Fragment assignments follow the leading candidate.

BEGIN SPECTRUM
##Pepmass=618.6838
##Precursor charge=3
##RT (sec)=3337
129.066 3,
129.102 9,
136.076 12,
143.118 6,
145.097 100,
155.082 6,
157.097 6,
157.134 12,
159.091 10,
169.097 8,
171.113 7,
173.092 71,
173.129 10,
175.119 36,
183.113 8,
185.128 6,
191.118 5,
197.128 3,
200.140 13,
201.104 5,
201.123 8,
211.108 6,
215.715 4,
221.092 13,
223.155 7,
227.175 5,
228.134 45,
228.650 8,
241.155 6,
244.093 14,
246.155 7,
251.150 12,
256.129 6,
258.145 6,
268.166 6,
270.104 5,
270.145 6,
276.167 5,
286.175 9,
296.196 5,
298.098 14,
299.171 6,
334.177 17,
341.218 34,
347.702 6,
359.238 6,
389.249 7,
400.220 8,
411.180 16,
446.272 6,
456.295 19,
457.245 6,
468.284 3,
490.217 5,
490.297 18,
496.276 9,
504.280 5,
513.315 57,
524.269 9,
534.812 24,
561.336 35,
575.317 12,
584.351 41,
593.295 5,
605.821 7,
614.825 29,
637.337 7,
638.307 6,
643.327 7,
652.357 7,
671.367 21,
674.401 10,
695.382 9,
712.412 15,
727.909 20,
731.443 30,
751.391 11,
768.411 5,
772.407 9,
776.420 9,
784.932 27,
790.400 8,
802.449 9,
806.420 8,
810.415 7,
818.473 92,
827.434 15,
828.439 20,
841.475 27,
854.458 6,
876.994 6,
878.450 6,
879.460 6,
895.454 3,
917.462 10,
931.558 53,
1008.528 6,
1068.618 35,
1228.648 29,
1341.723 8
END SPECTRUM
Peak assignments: internal GI-CO (143.118), a2 (145.097), b2-H2O (155.082), internal AL-CO (157.134), internal GI (171.113), b2 (173.092), internal LS-CO (173.129), y1 (175.119), internal LS-H2O (183.113), internal AL (185.128), internal LN-CO (200.140), internal LS (201.123), internal HL-CO (223.155), internal LL (227.175), internal LN (228.134), internal HL (251.150), internal LSG (258.145), b3-H2O (268.166), internal C(cam)H-CO (270.104), y2 (276.167), b3 (286.175), internal C(cam)H (298.098), internal ALN (299.171), internal LNL (341.218), y3 (389.249), b4 (400.220), internal LC(cam)H (411.180), y4 (490.297), b5-NH3 (496.276), y10++ (534.812), y5 (561.336), y11-H2O++ (605.821), y11++ (614.825), y12++ (671.367), y13++ (727.909), y7 (731.443), b7-H2O (768.411), y14-NH3++ (776.420), y14++ (784.932), y8 (818.473), y15++ (841.475), y16++ (876.994), y9 (931.558), y10 (1068.618), y11 (1228.648), y12 (1341.723)
What it could be:
  TALNLLC(cam)HLSGIATLTR	90%
Modified residues: carbamidomethylation on C7; Chemical formula: C80H140N24O24S; Theoretical neutral mass: 1853.0193 Da; Error: +5.5 ppm; Backbone bonds with an ion: 15 of 16; Source protein: Nicotinate-nucleotide pyrophosphorylase [carboxylating] (nadC, Q0RB91); Protein positions: 158-174; Organism: Frankia alni
Probable co-eluting peptide: YGLVAFSSSLDQAGPLAR, charge 3, m/z 617.99; its peaks: b2 (221.092), y2 (246.155), b3 (334.177), y3 (359.238), y4 (456.295), b5 (504.280), y5 (513.315), y6 (584.351), y7 (712.412), y8 (827.434)

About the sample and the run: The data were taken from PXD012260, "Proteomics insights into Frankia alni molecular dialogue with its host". Organism of origin: Frankia alni ACN14a. Experimental condition: strain: ACN14a. Peptides were produced with trypsin as the protease. Run on Q Exactive.